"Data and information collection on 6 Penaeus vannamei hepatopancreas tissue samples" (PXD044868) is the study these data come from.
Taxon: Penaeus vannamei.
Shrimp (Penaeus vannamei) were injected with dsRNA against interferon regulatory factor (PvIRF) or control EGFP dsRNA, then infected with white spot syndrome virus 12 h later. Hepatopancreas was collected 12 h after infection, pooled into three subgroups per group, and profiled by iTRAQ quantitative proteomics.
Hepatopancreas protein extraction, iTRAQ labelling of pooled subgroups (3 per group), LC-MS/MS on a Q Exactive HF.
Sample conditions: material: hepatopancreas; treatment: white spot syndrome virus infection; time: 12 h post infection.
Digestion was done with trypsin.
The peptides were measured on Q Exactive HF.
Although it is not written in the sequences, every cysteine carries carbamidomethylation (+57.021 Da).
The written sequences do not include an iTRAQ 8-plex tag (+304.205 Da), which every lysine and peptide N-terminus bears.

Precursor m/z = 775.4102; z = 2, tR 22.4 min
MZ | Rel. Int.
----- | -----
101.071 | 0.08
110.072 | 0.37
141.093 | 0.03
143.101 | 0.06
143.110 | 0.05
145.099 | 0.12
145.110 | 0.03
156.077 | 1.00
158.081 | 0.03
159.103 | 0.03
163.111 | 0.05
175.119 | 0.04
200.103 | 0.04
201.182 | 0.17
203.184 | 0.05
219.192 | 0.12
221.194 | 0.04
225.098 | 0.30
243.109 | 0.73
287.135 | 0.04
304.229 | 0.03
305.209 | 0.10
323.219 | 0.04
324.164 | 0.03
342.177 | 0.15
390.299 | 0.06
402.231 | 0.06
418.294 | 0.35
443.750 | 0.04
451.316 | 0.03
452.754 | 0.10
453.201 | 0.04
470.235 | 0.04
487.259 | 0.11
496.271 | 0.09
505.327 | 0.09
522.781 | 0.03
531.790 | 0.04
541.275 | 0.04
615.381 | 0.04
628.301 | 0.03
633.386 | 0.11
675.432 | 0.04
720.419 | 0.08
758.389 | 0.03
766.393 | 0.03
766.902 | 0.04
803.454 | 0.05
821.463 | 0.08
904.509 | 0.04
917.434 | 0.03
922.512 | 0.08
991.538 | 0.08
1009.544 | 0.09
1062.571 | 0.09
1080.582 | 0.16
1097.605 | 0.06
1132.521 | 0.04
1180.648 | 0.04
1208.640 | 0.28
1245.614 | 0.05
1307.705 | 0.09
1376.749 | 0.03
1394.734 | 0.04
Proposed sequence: LSQSTTSAQVSH
Est. probability: 99%
PTMs: only the fixed ones
Monoisotopic mass: 1548.8051 Da
Share of listed intensity explained: 73%
Bond coverage: 11 of 11
Observed mass: 1548.806 Da
Order taken from the database: none
Labelled peaks: 101.071 [immonium Q] | 110.072 [immonium H] | 156.077 [y1] | 200.103 [int(AQ)] | 225.098 [y2-H2O] | 243.109 [y2] | 287.135 [int(SAQ)] | 324.164 [y3-H2O] | 342.177 [y3] | 390.299 [a1] | 418.294 [b1] | 470.235 [y4] | 505.327 [b2] | 541.275 [y5] | 615.381 [b3-H2O] | 628.301 [y6] | 633.386 [b3] | 720.419 [b4] | 766.393 [p-H2O++] | 766.902 [p-NH3++] | 803.454 [b5-H2O] | 821.463 [b5] | 904.509 [b6-H2O] | 917.434 [y9] | 922.512 [b6] | 991.538 [b7-H2O] | 1009.544 [b7] | 1062.571 [b8-H2O] | 1080.582 [b8] | 1132.521 [y11] | 1180.648 [a9] | 1208.640 [b9] | 1307.705 [b10] | 1394.734 [b11]